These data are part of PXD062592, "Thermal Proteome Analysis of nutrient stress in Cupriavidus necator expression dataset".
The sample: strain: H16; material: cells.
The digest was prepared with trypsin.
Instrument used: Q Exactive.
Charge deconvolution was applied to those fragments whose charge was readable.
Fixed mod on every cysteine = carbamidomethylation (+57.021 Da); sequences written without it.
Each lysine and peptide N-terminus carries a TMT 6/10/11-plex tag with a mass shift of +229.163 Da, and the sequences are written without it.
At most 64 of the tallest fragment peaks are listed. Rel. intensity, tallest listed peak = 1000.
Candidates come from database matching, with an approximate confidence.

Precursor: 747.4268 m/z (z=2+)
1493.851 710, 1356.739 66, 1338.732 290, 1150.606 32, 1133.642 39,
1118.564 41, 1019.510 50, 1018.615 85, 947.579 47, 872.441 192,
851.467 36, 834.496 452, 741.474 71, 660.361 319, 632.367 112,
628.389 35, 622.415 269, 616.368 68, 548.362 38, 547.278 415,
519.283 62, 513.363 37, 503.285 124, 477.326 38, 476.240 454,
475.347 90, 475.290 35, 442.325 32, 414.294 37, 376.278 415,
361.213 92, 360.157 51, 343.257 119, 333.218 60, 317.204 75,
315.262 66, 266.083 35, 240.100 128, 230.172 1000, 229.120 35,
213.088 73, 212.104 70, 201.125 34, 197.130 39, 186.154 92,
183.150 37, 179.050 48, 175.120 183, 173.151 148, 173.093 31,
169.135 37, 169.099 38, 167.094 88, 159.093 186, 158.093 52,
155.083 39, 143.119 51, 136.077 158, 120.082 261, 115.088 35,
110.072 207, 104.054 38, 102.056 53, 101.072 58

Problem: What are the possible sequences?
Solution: MDALPDFVK - 99%

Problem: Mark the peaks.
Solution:
230.172  intact tag
1493.851  parent+
476.240  b2+
834.496  y5+
376.278  y1+
547.278  b3+
660.361  b4+
622.415  y3+
120.082  imm. F
872.441  b6+
632.367  a4+
361.213  b1+
475.347  y2+
1018.615  y7+
213.088  PD internal
519.283  a3+
333.218  a1+
360.157  PDF internal
1019.510  b7+
947.579  y6+
1133.642  y8+
104.054  imm. M

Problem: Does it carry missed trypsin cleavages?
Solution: No site was missed.

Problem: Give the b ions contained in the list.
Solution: b1, b2, b3, b4, b6 and b7.